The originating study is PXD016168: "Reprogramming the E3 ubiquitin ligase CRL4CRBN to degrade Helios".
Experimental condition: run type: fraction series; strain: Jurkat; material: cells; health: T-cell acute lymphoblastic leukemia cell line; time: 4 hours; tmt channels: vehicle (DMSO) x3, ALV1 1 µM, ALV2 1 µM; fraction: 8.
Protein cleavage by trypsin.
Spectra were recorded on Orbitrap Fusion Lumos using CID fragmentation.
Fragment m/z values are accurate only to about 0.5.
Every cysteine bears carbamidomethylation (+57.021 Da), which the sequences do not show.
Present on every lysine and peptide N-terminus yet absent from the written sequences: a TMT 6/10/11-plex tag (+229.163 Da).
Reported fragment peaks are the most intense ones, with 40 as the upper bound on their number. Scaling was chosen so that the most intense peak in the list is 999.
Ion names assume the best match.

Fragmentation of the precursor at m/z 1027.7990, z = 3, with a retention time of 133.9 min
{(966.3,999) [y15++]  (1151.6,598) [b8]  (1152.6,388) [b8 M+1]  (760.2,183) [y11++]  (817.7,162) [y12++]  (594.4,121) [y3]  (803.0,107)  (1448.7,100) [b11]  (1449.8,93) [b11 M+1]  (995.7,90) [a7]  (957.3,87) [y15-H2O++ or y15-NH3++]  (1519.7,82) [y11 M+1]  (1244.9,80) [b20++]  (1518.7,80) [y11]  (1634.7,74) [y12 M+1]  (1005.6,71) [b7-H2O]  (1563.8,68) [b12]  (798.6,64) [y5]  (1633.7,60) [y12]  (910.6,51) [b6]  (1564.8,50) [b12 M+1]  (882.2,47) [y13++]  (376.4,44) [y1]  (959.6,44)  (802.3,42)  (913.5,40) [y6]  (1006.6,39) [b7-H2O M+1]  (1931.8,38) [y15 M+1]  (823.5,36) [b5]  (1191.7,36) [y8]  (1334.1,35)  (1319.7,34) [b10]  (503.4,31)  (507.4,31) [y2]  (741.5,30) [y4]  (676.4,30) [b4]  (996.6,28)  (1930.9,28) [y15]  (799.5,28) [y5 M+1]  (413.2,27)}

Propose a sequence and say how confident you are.
GEPYM[Oxidation]SIQPAEDPDDYDDGFSMK
Reliability: very strong, 99%
Alternative assignments: none in contention

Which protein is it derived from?
SWI/SNF-related matrix-associated actin-dependent regulator of chromatin subfamily E member 1 (SMARCE1, Q969G3), residues 167 to 189.

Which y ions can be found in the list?
y1, y2, y3, y4, y5, y6, y8, y11, y12, y13 and y15.

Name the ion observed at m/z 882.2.
That's y13++ at m/z 882.2, in other words the last 13 residues (EDPDDYDDGFSMK), charge 2+.

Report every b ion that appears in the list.
b4, b5, b6, b8, b10, b11, b12 and b20.